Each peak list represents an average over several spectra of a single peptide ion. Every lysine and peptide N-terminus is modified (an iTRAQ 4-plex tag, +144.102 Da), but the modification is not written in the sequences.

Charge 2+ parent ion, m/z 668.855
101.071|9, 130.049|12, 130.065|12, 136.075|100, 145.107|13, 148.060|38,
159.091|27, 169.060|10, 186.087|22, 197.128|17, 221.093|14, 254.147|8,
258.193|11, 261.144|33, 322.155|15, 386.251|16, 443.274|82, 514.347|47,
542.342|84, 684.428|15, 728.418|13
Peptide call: IQGVWYGQIE (50%); else IQGVWYGQLE (50%)
Mass alone cannot separate the I and L versions.
Fragment matches, taking the likeliest candidate:
ion	m/z
imm(Q)	101.07
y1-18	130.05
imm(Y)	136.08
intact tag	145.11
y1	148.06
imm(W)	159.09
int. QG	186.09
int. YG	221.09
b1	258.19
y2	261.14
b2	386.25
b3	443.27
a4	514.35
b4	542.34
b5	728.42

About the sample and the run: Organism(s): Arabidopsis thaliana. Which fragmentation method? HCD.